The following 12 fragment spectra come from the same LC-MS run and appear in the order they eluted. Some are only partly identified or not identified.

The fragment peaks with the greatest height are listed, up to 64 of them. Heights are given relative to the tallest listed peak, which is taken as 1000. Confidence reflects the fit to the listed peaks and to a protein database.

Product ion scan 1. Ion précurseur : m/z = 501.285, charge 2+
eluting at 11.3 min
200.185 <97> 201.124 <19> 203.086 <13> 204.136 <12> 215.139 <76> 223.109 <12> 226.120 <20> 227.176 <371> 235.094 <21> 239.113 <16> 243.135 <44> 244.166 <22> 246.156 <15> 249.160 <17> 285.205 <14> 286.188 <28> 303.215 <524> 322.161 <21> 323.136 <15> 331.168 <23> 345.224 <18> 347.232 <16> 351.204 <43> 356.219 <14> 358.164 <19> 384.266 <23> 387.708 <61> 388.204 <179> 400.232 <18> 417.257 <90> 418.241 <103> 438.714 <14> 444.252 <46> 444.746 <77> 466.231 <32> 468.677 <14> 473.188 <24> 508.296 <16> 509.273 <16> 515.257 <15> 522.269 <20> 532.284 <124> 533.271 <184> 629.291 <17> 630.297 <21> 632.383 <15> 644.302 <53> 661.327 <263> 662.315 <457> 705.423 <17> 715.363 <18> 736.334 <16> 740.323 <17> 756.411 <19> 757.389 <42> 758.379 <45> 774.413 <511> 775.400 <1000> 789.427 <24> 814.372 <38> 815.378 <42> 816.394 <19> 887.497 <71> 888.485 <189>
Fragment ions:
LE-CO internal: 215.139
b2: 227.176
LE internal: 243.135
y2-H2O: 285.205
y2-NH3: 286.188
y2: 303.215
LLE internal: 356.219
LED internal: 358.164
y6++: 388.204
y3-H2O: 400.232
y3: 418.241
y7++: 444.746
LEDN[Deamidated] internal: 473.188
y4-H2O: 515.257
y4: 533.271
y5-H2O: 644.302
y5: 662.315
y6-H2O: 757.389
y6-NH3: 758.379
y6: 775.400
y7: 888.485
Suggested sequence: LLLEDN[Deamidated]KR, 0.99
Mods: deamidation on N6; Bonds covered: 6 of 7; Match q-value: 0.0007; Organism: Galleria mellonella; Observed mass: 1000.555 Da

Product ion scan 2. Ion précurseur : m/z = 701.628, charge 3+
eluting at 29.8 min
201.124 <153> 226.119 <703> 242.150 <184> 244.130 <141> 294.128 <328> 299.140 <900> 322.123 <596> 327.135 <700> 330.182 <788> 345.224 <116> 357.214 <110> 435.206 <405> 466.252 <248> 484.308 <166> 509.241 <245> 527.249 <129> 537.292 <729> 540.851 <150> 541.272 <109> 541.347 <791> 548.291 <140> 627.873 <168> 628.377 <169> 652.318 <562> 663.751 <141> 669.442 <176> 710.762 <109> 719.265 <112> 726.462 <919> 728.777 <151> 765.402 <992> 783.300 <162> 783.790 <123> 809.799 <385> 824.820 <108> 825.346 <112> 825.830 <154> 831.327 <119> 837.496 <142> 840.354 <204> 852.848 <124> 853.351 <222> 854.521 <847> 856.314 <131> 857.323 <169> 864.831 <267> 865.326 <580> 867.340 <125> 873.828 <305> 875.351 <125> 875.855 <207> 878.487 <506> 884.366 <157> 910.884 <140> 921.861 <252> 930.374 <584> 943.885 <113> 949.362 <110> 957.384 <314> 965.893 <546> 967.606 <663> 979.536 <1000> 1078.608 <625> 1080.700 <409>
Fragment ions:
b3-H2O: 226.119
b3: 244.130
b4: 357.214
y10++: 663.751
y11-H2O++: 719.265
y12++: 809.799
y13-H2O++: 864.831
y13-NH3++: 865.326
y13++: 873.828
b15++: 910.884
y14-NH3++: 921.861
y14++: 930.374
y15-NH3++: 957.384
y15++: 965.893
Suggested sequence: ATALQYEEYNKENNNTY with a calcium ion in place of two protons (+37.947 Da); the site is not settled, 0.40
Observed mass: 2101.862 Da

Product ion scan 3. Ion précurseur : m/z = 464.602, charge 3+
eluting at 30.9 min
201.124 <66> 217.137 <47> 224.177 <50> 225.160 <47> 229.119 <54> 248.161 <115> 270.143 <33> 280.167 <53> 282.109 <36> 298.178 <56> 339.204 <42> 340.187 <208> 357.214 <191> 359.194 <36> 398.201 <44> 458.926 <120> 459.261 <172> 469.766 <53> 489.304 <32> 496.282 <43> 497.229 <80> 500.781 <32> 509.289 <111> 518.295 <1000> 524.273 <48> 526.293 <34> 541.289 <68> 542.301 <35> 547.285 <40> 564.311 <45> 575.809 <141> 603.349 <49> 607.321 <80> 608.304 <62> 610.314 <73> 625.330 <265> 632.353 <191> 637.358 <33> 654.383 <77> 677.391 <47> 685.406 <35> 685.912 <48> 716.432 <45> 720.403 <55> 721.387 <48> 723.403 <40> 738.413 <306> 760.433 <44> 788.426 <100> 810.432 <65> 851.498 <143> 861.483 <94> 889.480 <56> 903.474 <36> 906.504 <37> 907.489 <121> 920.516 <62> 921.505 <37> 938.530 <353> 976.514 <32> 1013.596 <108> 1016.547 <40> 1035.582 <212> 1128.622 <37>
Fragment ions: no ion series assigned
Suggested sequence: none found
Observed mass: 1390.784 Da

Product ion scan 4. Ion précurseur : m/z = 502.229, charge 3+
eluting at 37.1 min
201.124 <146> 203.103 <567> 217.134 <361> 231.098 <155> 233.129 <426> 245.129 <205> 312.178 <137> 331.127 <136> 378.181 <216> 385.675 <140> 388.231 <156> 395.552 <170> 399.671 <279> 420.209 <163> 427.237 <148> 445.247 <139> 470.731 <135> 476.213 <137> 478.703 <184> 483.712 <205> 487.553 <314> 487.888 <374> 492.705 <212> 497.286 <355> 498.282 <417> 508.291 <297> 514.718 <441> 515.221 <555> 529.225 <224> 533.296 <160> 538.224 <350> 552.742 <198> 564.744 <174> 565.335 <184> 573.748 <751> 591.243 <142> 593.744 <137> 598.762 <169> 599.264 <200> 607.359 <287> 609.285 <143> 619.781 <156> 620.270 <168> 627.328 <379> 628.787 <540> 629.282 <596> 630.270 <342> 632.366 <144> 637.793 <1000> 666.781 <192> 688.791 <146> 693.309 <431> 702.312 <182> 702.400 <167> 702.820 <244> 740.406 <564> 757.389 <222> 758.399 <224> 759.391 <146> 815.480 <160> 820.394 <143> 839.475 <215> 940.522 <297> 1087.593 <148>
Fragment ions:
y2-NH3: 201.124
a2: 203.103
b2: 231.098
y3: 378.181
y9++: 552.742
y10++: 609.285
y11-H2O++: 628.787
y11-NH3++: 629.282
y11++: 637.793
y12-H2O++: 693.309
y12++: 702.312
y12++ iso1: 702.820
Suggested sequence: TEGLLSYPEVC[Carbamidomethyl]AK plus a calcium ion in place of two protons (+37.947 Da), site not determined, 0.40
Observed mass: 1503.665 Da

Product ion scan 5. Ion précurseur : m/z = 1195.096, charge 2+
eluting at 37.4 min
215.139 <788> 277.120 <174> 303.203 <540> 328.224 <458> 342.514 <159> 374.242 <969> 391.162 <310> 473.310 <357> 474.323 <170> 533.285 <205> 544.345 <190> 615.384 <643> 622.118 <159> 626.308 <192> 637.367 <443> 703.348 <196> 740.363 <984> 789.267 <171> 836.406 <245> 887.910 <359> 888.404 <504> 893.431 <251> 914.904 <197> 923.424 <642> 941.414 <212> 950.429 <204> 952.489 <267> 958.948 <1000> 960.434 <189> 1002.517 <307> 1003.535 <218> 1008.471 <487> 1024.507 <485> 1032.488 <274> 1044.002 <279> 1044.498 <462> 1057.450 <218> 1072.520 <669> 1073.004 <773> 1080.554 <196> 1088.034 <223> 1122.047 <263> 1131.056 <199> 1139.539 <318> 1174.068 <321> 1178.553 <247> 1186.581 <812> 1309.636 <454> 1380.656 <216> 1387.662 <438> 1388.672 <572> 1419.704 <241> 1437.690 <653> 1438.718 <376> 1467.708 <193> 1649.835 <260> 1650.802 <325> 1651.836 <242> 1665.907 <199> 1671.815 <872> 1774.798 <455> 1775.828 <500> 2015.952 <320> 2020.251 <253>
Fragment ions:
b2: 215.139
FE internal: 277.120
y3: 303.203
b3: 328.224
y4: 374.242
FEN internal: 391.162
y5: 473.310
PHGAAV internal: 533.285
y6: 544.345
y7: 615.384
y18++: 836.406
b17++: 887.910
b17++ iso1: 888.404
y19++: 893.431
b18-NH3++: 914.904
b18++: 923.424
b19-NH3++: 950.429
b8: 952.489
b19++: 958.948
y11: 1002.517
b20++: 1008.471
b21++: 1044.002
b21++ iso1: 1044.498
b22++: 1072.520
b10: 1080.554
y22++: 1088.034
b23++: 1122.047
y12: 1139.539
prec-NH3++: 1186.581
y14: 1309.636
y15: 1380.656
b13: 1387.662
b13 iso1: 1388.672
y16-H2O: 1419.704
y16: 1437.690
y18: 1671.815
b17: 1774.798
b20: 2015.952
Suggested sequence: TIIFENPHGAAVDSNADAAVAGVK and a sodium ion in place of a proton (+21.982 Da), position not fixed by the fragments, 0.90
Organism: Galleria mellonella; Observed mass: 2388.177 Da

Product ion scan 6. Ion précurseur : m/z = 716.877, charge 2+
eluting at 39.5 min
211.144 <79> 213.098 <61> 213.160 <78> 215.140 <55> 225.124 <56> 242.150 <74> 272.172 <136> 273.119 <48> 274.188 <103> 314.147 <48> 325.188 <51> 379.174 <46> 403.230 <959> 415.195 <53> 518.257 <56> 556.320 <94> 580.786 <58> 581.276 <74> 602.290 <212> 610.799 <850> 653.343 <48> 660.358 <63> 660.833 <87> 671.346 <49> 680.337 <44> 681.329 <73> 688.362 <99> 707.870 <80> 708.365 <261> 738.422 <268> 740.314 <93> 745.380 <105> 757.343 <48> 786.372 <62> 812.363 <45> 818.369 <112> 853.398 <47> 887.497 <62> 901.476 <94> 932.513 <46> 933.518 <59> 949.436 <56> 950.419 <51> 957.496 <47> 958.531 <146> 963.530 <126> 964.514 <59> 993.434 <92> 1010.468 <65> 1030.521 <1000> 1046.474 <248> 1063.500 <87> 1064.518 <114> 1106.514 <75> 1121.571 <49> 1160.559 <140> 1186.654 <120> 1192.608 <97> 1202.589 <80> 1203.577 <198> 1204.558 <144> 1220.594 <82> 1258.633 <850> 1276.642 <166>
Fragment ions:
PL internal: 211.144
b2: 213.160
y2-NH3: 273.119
PLN internal: 325.188
y3: 403.230
y4: 518.257
y10-NH3++: 602.290
y10++: 610.799
b6-NH3: 671.346
b6: 688.362
prec-H2O++: 707.870
prec-NH3++: 708.365
y6: 745.380
y8-NH3: 993.434
b9: 1030.521
y9-NH3: 1106.514
y10-H2O: 1202.589
y10-NH3: 1203.577
y10: 1220.594
b11: 1258.633
Suggested sequence: LVPLNENLDIDR + a sodium ion in place of a proton (+21.982 Da) (site open), 0.90
Observed mass: 1431.739 Da

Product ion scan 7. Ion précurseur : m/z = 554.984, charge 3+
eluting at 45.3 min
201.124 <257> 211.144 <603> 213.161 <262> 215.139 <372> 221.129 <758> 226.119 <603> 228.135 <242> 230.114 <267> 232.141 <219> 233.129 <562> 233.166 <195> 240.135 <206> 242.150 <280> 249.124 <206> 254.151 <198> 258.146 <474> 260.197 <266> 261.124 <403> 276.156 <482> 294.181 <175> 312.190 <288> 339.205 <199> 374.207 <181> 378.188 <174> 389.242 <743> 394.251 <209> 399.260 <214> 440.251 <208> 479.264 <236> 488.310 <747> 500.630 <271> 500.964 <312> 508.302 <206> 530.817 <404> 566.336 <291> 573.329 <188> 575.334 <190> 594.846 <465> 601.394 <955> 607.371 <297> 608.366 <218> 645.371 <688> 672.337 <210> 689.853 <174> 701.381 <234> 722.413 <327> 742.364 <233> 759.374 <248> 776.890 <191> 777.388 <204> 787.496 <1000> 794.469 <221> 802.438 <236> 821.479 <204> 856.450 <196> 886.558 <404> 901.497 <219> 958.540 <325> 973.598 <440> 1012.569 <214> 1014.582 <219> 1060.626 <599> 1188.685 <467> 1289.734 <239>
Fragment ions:
PL internal: 211.144
LV internal: 213.161
LT internal: 215.139
TGA internal: 230.114
a2: 233.129
y2-H2O: 258.146
b2: 261.124
y2: 276.156
PLT-H2O internal: 294.181
PLT internal: 312.190
b3: 374.207
y3: 389.242
y6++: 394.251
VK[Carboxymethyl]L internal: 399.260
PLTGA internal: 440.251
y4: 488.310
y14+++: 500.630
y14+++ iso1: 500.964
y9++: 530.817
y10++: 566.336
y11++: 594.846
y5: 601.394
y12++: 645.371
b7-H2O: 672.337
b8-H2O: 759.374
y6: 787.496
y7: 886.558
y8: 973.598
y9: 1060.626
y11: 1188.685
y12: 1289.734
Suggested sequence: YPLTGASSVK[Carboxymethyl]LVLEK, 0.75
Observed mass: 1661.930 Da

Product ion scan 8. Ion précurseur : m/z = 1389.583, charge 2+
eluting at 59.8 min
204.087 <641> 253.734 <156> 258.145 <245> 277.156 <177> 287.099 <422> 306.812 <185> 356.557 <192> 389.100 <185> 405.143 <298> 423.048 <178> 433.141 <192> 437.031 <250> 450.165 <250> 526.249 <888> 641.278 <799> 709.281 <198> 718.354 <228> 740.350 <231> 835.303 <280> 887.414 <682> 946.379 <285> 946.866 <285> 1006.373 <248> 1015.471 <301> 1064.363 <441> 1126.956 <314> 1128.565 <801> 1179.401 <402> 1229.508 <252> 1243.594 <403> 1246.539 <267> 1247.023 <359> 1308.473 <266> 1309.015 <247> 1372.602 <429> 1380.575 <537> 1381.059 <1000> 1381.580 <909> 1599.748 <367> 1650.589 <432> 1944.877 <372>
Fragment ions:
y2-H2O: 258.145
YL internal: 277.156
b3: 287.099
b4-NH3: 433.141
b4: 450.165
y4: 526.249
y5: 641.278
b6-NH3: 709.281
y6: 740.350
y7: 887.414
y8: 1015.471
b9: 1064.363
y9: 1128.565
b10: 1179.401
y10: 1243.594
y20++: 1246.539
y11: 1372.602
prec-H2O++: 1380.575
prec-NH3++: 1381.059
y13: 1599.748
b14: 1650.589
Suggested sequence: NGDYYLANDDNIEDIQFVDSYEK with a potassium ion in place of a proton (+37.956 Da); the site is not settled, 0.90
Organism: Galleria mellonella; Observed mass: 2777.151 Da

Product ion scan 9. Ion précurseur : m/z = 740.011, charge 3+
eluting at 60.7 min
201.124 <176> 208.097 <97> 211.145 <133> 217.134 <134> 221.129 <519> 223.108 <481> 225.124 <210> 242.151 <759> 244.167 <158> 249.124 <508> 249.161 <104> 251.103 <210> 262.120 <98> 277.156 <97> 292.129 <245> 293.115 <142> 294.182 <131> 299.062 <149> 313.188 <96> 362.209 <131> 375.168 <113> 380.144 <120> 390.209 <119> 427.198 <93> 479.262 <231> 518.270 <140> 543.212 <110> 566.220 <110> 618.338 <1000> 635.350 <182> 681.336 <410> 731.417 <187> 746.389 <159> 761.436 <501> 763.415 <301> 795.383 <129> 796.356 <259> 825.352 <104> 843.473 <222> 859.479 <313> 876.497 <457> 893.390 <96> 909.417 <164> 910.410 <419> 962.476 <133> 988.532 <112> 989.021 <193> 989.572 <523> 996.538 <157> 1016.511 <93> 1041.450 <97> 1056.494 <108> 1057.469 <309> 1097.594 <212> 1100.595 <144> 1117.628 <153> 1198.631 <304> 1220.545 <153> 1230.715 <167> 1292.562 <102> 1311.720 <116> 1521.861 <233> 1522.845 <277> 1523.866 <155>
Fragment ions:
a2: 223.108
b2: 251.103
b3: 380.144
y3: 390.209
y4: 518.270
b4: 543.212
y5: 681.336
y6: 796.356
y7-NH3: 893.390
b8-H2O: 909.417
y7: 910.410
y8: 1057.469
y9: 1220.545
Suggested sequence: SYEYLLSAAYFNN[Deamidated]YQTNR, 0.70 / SYEYLLSAAYFN[Deamidated]NYQTNR, 0.25
The fragments leave the site open.
Observed mass: 2217.011 Da

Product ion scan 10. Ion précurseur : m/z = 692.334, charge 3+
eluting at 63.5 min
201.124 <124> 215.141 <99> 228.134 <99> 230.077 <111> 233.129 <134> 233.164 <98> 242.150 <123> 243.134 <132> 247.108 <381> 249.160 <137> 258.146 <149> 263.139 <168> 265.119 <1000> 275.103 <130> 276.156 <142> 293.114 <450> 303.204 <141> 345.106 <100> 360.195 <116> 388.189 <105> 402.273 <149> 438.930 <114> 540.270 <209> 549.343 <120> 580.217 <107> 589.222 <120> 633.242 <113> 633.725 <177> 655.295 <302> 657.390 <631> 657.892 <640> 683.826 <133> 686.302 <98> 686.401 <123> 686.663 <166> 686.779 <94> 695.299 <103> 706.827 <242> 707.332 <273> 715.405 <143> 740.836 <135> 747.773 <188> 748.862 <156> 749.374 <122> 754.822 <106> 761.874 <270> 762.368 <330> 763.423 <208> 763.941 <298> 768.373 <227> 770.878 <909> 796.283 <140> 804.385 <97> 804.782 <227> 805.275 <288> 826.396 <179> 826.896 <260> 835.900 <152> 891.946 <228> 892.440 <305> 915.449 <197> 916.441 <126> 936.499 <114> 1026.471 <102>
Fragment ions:
a2: 265.119
b2-H2O: 275.103
b2: 293.114
y3: 303.204
b3-H2O: 388.189
y4: 402.273
y5: 549.343
y6: 686.401
prec-NH3+++: 686.663
b12-H2O++: 754.822
y13-H2O++: 761.874
y13-NH3++: 762.368
y13++: 770.878
y14-H2O++: 826.396
y14-NH3++: 826.896
y15++: 891.946
Suggested sequence: EYLEPYTQDVLHFVGVK + a calcium ion in place of two protons (+37.947 Da) (site open), 0.40
Observed mass: 2073.980 Da

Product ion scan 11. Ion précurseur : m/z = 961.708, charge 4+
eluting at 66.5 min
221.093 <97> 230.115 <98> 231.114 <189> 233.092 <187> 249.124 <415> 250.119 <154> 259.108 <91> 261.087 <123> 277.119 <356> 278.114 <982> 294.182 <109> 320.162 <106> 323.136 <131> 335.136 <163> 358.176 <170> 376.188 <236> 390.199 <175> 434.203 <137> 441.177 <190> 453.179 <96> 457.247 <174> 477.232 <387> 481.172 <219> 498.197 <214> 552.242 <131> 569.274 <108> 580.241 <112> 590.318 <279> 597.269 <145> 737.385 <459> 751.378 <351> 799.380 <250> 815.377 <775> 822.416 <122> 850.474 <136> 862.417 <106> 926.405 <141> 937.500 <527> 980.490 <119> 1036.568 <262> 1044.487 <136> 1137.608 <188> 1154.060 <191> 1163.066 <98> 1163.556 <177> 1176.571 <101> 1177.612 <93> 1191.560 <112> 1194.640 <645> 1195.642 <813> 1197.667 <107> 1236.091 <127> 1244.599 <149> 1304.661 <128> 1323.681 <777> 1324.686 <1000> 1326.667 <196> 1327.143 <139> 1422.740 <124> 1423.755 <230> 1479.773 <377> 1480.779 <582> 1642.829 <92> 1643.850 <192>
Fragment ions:
a2: 249.124
b2-H2O: 259.108
b2: 277.119
y2: 294.182
b3-H2O: 358.176
b3: 376.188
y3: 457.247
y6-CH4SO: 751.378
y6: 815.377
y7-NH3: 926.405
y8-CH4SO: 980.490
y8: 1044.487
b20-H2O++: 1154.060
b20++: 1163.066
y9: 1191.560
b21-NH3++: 1236.091
b21++: 1244.599
Suggested sequence: EFVVDNKPFGYPFDRPVTESYYFTQPNM[Oxidation]YFK with an M+2 precursor, 0.90
Mods: oxidation on M28; Bonds covered: 9 of 30; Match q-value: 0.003; Organism: Galleria mellonella; Observed mass: 3842.803 Da (M+2 peak)

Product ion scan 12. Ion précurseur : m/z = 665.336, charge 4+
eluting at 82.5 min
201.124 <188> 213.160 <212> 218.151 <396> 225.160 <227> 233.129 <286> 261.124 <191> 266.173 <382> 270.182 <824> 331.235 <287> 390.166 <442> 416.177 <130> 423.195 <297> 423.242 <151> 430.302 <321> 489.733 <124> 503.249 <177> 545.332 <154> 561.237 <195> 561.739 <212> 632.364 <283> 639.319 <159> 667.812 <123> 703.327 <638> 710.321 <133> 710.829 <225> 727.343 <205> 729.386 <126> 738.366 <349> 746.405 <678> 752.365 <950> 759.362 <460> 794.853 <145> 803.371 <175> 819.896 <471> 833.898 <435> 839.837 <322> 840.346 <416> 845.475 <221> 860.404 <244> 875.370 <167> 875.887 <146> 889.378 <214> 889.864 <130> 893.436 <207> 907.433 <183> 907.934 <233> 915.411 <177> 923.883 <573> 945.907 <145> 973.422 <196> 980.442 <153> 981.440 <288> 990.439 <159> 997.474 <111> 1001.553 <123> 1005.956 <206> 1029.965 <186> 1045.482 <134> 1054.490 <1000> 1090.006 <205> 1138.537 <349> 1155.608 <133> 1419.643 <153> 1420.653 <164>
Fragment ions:
y2-NH3: 201.124
y2: 218.151
b3: 270.182
y3: 331.235
PYE internal: 390.166
VNSD internal: 416.177
y8++: 423.242
y4: 430.302
PYEI internal: 503.249
y5: 545.332
y6: 632.364
y12++: 710.321
y12++ iso1: 710.829
y7-NH3: 729.386
y7: 746.405
y13-NH3++: 794.853
y13++: 803.371
y8: 845.475
y16++: 1005.956
y17-H2O++: 1045.482
y17++: 1054.490
y18++: 1090.006
y19++: 1138.537
y10: 1155.608
y12: 1419.643
y12 iso1: 1420.653
Suggested sequence: GIVLPAPYEIWPEYFVNSDVLAK and a calcium ion in place of two protons (+37.947 Da), position not fixed by the fragments, 0.90
Organism: Galleria mellonella; Observed mass: 2657.315 Da

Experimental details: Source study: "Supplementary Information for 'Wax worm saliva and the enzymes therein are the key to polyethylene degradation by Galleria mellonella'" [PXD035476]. Taxonomy: Galleria mellonella. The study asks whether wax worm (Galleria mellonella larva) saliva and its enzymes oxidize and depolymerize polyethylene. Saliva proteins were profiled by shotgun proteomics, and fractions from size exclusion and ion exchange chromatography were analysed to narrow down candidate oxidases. Sample details: material: saliva; time: larva; medium: beeswax. Digestion was done with trypsin. Note that the instrument was Q Exactive HF.